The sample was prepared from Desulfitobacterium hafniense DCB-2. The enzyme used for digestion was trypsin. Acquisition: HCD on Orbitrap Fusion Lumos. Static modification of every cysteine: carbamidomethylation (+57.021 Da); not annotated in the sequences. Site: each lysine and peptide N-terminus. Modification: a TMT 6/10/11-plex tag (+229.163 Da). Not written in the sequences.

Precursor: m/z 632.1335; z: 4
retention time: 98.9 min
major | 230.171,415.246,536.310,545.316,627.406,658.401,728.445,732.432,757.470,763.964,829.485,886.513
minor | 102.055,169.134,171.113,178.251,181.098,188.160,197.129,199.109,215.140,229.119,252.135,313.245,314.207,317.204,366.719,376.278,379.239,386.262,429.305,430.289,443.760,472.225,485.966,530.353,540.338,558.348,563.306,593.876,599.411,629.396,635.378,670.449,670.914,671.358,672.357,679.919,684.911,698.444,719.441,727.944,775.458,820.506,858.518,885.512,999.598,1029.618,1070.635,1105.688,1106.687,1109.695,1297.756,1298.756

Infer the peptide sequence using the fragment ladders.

The neutral mass of the precursor (m/z 632.1335, 4+) is 2524.505 Da.

Reading from the C-terminal end, the y series starts at water plus a proton (19.018):
y1 376.278: +357.260 = K(+229.16)
y2 536.310: +160.032 = C(+57.02)
y3 635.378: +99.068 = V
y4 732.432: +97.054 = P
y5 829.485: +97.053 = P
Last y ion to MH+: 1696.03 = a stretch of undetermined residues

Series: b; read from: N-terminus; start: a proton (1.007):
b1 317.204: +316.197 = S with the terminal +229.16
b2 430.289: +113.085 = L/I
b3 545.316: +115.027 = D
b4 658.401: +113.085 = L/I
b5 757.470: +99.069 = V
b6 886.513: +129.043 = E
b7 999.598: +113.085 = L/I
b8 1070.635: +71.037 = A

Given the precursor mass, the b ion at 1070.635 and the y ion at 829.485 break bonds that are 626.40 apart: a stretch of undetermined residues

Reading, N- to C-terminus: SLDLVELA[gap 626.40]PPVCK (unresolved stretches are given as masses). L = Leu or Ile.

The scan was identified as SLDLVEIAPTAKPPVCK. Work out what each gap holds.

The gap of 626.40 is PTAK[+229.1629], calculated 626.395.
Its calculated mass is 2524.491 Da, and the precursor gives 2524.505.

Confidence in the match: firm, 99%
Peak labels:
102.055	Imm-E
169.134	internal-PV-CO
171.113	internal-PT-CO
181.098	internal-PT-H2O
197.129	internal-PV
199.109	internal-PT
229.119	internal-LD
230.171	whole tag
317.204	b1
366.719	y4 2+
376.278	y1
415.246	y5 2+
429.305	internal-AK
430.289	b2
485.966	y9 3+
530.353	internal-TAK
536.310	y2
545.316	b3
593.876	y6 2+
627.406	internal-PTAK
629.396	y7 2+
635.378	y3
658.401	b4
670.914	y8-H2O 2+
679.919	y8 2+
719.441	y9-H2O 2+
728.445	y9 2+
732.432	y4
757.470	b5
763.964	y10 2+
820.506	y11 2+
829.485	y5
858.518	a6
886.513	b6
999.598	b7
1070.635	b8